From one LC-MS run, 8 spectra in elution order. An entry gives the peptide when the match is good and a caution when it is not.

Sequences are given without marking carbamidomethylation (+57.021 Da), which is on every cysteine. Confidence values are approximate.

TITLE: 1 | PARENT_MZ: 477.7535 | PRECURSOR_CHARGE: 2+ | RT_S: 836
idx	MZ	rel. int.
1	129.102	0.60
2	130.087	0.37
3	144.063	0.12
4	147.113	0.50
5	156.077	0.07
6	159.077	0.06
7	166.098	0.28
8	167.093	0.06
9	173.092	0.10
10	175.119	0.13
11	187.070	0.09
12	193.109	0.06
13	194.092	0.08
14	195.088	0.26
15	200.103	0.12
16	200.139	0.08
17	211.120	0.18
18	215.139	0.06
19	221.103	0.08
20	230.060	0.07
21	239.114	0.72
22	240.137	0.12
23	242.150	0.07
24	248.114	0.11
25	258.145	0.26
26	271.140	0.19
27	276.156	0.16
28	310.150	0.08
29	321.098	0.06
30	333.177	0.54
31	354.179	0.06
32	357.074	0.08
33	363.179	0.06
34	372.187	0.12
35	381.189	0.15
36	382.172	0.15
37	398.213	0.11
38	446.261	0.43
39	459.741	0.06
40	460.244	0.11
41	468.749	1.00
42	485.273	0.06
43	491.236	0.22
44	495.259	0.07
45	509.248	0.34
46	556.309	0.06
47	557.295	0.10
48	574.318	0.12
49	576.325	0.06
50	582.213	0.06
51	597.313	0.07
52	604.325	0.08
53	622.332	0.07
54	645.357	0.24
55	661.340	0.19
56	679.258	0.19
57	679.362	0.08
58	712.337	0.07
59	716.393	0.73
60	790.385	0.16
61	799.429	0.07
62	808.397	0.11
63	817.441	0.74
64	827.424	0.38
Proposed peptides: {"HTAAQLGEK": 0.99}
Assigned peaks: y1-H2O 129.102, y1-NH3 130.087, y1 147.113, GE-CO internal 159.077, TA internal 173.092, GE internal 187.070, AQ internal 200.103, a2 211.120, b2-H2O 221.103, b2 239.114, QL internal 242.150, y2-H2O 258.145, AAQ internal 271.140, y2 276.156, b3 310.150, y3 333.177, b4-H2O 363.179, TAAQ internal 372.187, b4 381.189, y4 446.261, parent-H2O²⁺ 468.749, b5-H2O 491.236, b5 509.248, y5-H2O 556.309, y5-NH3 557.295, y5 574.318, b6-H2O 604.325, b6 622.332, y6 645.357, b7-H2O 661.340, y7 716.393, b8-H2O 790.385, y8-H2O 799.429, b8 808.397, y8 817.441

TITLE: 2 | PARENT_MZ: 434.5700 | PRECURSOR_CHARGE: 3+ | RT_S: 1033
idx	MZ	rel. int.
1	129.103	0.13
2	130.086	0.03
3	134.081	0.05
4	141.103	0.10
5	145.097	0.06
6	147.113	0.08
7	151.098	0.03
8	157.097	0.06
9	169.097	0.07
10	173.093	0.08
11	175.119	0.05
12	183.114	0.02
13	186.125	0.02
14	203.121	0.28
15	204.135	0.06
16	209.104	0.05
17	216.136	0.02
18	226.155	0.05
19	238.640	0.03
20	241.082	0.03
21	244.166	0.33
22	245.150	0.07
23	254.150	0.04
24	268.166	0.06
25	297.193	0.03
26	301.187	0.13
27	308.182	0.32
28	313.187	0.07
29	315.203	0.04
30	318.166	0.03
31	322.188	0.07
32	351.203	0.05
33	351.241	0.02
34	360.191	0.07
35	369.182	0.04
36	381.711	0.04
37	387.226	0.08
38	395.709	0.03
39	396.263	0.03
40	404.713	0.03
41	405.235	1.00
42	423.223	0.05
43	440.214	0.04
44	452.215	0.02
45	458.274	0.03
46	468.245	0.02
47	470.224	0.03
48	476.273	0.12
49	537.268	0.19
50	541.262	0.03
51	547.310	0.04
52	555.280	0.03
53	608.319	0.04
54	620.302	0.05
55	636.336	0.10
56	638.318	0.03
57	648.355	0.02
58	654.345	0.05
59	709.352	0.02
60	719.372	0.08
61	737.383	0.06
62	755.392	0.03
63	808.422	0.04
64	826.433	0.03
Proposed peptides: unidentified

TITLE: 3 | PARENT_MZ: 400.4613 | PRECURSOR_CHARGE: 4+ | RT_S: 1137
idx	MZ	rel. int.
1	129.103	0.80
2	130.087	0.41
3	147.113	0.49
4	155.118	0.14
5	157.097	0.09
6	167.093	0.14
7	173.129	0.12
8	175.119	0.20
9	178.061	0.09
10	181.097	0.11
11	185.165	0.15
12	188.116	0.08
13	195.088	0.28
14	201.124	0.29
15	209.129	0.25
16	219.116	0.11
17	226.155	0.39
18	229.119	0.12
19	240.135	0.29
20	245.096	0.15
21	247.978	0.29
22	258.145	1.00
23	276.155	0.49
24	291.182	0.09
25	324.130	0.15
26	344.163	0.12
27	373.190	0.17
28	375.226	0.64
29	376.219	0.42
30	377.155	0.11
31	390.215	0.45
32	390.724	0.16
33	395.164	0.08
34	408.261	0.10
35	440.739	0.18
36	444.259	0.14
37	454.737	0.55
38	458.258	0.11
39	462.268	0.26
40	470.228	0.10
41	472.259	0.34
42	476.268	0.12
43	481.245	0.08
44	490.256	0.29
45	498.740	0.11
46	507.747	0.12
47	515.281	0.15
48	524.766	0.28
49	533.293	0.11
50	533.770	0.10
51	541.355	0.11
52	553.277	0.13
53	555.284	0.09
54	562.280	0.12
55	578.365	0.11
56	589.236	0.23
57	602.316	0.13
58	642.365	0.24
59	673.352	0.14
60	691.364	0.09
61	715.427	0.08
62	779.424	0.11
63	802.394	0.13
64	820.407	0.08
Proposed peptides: {"KPM[Oxidation]VLGHEASGTVEK": 0.98}
Assigned peaks: y1-H2O 129.103, y1-NH3 130.087, y1 147.113, GH-CO internal 167.093, TV-CO internal 173.129, y3²⁺ 188.116, GH internal 195.088, TV internal 201.124, b2-NH3 209.129, b2 226.155, VE internal 229.119, PM[Oxidation] internal 245.096, y2-H2O 258.145, y2 276.155, GHE internal 324.130, PM[Oxidation]V internal 344.163, b3 373.190, y3 375.226, b7²⁺ 390.215, b4-CH4SO 408.261, b8²⁺ 454.737, y4-H2O 458.258, y9-H2O²⁺ 470.228, b4 472.259, y4 476.268, b9-H2O²⁺ 481.245, b9²⁺ 490.256, y10-H2O²⁺ 498.740, y10²⁺ 507.747, y5-H2O 515.281, b10-H2O²⁺ 524.766, y5 533.293, b10²⁺ 533.770, b11-H2O²⁺ 553.277, y11-H2O²⁺ 555.284, b11²⁺ 562.280, b6-CH4SO 578.365, y6-H2O 602.316, b6 642.365, y7-H2O 673.352, y7 691.364, b7-CH4SO 715.427, b7 779.424, y8-H2O 802.394, y8 820.407

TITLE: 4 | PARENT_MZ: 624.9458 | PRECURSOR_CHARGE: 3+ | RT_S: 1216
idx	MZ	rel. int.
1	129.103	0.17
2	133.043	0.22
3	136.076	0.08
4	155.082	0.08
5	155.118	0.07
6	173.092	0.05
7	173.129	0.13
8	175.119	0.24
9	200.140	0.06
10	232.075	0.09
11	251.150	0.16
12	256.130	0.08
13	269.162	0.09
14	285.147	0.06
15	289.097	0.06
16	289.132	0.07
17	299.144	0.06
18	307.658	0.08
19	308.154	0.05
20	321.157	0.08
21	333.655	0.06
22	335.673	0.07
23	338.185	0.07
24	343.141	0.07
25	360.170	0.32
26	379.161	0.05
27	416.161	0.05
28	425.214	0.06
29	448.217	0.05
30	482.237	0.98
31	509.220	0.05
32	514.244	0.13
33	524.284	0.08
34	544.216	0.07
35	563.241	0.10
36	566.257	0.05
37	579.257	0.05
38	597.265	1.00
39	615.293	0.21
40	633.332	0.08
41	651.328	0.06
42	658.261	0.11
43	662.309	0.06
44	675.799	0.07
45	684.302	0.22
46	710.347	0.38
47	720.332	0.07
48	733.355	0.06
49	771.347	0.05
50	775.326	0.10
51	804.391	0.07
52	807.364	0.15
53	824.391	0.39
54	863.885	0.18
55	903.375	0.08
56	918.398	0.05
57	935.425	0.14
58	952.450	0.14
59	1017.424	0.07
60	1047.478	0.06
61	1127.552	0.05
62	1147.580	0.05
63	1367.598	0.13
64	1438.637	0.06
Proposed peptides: no reliable match

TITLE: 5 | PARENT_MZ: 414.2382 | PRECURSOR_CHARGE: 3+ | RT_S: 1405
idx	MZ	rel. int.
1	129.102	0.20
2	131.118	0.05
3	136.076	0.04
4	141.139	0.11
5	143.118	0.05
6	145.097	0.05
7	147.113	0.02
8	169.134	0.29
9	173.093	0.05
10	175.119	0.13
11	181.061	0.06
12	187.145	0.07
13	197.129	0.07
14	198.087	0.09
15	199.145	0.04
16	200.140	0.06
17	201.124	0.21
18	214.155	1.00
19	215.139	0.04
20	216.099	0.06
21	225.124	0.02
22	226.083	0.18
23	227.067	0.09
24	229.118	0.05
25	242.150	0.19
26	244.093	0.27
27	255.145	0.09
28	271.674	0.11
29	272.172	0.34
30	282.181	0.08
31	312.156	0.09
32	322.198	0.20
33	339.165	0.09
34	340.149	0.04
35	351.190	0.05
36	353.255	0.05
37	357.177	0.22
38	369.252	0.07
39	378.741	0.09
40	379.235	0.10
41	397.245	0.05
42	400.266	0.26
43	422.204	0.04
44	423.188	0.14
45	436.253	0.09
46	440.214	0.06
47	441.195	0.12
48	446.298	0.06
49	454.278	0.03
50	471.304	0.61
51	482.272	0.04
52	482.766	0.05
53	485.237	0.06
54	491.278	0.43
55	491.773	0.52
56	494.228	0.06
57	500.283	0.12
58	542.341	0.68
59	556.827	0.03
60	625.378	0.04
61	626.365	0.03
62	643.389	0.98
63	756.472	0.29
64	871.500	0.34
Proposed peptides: not identified

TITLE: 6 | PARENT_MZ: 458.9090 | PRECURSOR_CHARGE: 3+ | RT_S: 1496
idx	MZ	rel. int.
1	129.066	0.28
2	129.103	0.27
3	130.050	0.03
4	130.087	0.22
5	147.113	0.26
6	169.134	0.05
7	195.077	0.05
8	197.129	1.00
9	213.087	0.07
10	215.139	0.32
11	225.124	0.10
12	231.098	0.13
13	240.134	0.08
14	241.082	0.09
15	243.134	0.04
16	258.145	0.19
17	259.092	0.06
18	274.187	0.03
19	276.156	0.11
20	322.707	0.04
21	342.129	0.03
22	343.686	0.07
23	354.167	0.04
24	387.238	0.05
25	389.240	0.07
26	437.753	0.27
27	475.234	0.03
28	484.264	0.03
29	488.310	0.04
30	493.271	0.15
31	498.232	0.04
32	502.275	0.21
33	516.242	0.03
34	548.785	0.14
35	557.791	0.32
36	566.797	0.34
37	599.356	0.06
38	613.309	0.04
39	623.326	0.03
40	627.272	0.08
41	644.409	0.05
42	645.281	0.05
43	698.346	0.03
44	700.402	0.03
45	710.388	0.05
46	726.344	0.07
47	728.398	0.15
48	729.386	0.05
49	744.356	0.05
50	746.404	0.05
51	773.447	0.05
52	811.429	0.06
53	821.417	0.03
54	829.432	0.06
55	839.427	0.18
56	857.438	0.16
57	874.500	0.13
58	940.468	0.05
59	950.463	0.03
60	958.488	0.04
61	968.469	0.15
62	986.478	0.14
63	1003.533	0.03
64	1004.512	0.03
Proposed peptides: {"EIEETERVLEK": 0.99}
Assigned peaks: y1-H2O 129.103, y1-NH3 130.087, y1 147.113, ET-H2O internal 213.087, a2 215.139, b2-H2O 225.124, ET internal 231.098, EE-H2O internal 241.082, b2 243.134, y2-H2O 258.145, EE internal 259.092, y2 276.156, y5²⁺ 322.707, b3-H2O 354.167, y3 389.240, y7²⁺ 437.753, y4 488.310, y8-H2O²⁺ 493.271, y8²⁺ 502.275, ETER internal 516.242, y9-H2O²⁺ 557.791, y9²⁺ 566.797, y5 644.409, y6 773.447, y7 874.500, a8 958.488, b8-H2O 968.469, b8 986.478, y8 1003.533

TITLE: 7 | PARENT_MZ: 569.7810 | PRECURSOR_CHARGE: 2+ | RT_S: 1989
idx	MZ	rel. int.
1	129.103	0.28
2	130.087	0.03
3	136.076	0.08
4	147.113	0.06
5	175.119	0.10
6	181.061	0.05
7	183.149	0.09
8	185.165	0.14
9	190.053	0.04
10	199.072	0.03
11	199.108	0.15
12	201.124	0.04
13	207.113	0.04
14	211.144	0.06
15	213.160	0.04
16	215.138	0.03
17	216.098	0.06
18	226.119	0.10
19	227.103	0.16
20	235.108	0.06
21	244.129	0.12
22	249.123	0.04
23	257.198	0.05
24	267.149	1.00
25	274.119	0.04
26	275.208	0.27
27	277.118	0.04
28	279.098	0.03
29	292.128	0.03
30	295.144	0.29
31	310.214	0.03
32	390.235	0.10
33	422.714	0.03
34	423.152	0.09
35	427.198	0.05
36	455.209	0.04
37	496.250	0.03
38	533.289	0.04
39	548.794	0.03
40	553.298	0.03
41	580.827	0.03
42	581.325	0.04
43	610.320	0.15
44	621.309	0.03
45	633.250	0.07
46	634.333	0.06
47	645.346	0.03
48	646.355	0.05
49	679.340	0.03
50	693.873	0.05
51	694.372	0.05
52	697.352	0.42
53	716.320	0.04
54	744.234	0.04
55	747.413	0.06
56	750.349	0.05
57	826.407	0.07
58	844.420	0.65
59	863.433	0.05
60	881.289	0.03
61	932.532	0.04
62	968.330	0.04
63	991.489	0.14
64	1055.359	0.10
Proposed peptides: {"FFFSGYDKK": 0.99}
Assigned peaks: y1-H2O 129.103, y1-NH3 130.087, imm. Y 136.076, y1 147.113, FS-CO internal 207.113, FS internal 235.108, DK internal 244.129, y2-H2O 257.198, a2 267.149, FSG-H2O internal 274.119, y2 275.208, YD internal 279.098, FSG internal 292.128, b2 295.144, y3 390.235, y7²⁺ 422.714, SGYD internal 423.152, y8²⁺ 496.250, y4 553.298, y5 610.320, y6-H2O 679.340, y6 697.352, y7-H2O 826.407, y7 844.420, y8 991.489

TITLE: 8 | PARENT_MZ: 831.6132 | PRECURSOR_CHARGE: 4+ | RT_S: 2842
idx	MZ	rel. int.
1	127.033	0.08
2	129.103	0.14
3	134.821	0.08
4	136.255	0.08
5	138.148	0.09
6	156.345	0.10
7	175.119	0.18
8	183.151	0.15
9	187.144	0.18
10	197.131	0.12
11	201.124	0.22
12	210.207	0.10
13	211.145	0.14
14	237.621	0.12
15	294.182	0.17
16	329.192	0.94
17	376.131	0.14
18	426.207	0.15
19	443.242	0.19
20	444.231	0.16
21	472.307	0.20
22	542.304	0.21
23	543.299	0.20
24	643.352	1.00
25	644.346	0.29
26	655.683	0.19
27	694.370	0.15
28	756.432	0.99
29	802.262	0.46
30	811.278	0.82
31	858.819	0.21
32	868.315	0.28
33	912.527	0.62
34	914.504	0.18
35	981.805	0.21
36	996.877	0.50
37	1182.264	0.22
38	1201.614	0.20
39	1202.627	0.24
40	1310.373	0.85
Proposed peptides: none found

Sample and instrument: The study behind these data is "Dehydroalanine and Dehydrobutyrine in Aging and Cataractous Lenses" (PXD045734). Species of origin: Homo sapiens. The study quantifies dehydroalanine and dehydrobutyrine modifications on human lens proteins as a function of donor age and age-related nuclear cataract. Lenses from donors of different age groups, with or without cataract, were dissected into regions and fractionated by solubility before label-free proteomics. Conditions of this sample: material: lens fiber cells; extract: urea-insoluble fraction. The protein sample was treated with trypsin for digestion. Peptides were fragmented with HCD and the spectra were recorded on Q Exactive.